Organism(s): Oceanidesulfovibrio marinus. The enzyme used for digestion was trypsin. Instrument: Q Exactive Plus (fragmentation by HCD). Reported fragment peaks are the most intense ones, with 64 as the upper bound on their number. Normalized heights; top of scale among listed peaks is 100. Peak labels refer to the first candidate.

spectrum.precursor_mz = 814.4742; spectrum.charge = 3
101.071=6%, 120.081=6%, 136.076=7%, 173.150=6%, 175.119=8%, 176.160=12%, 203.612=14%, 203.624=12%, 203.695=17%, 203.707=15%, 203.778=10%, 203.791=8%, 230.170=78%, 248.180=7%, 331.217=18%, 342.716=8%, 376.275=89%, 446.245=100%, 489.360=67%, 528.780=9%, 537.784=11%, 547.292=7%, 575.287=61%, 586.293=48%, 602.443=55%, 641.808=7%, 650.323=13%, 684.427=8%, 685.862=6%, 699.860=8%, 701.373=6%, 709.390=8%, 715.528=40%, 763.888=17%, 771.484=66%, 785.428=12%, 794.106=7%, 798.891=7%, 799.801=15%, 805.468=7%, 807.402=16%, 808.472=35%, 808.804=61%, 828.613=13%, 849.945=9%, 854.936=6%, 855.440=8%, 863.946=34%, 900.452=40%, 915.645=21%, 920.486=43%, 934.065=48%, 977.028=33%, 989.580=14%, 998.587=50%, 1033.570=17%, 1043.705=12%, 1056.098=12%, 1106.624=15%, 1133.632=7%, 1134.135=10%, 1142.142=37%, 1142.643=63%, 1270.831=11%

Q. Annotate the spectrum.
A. 101.071 Q immonium, 230.170 tag ion, 331.217 b1, 376.275 y1, 446.245 b2, 489.360 y2, 528.780 b7^2+, 547.292 a3, 575.287 b3, 586.293 b8^2+, 602.443 y3, 641.808 b9-NH3^2+, 650.323 b9^2+, 684.427 y10-H2O^2+, 699.860 b10^2+, 715.528 y4, 763.888 b11^2+, 771.484 y11^2+, 785.428 b5, 798.891 b12-NH3^2+, 807.402 b12^2+, 808.472 parent-H2O^3+, 808.804 parent-NH3^3+, 828.613 y5, 854.936 b13-H2O^2+, 855.440 b13-H2O^2+ 13C, 863.946 b13^2+, 900.452 b6, 915.645 y6, 920.486 b14^2+, 934.065 y14^2+, 977.028 b15^2+, 989.580 y15-H2O^2+, 998.587 y15^2+, 1033.570 b16^2+, 1043.705 y7, 1056.098 y16^2+, 1270.831 y9

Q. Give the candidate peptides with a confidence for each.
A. [TMT6plex]-TDEPLDRDQVQSLLLLK[TMT6plex] (high, 99%)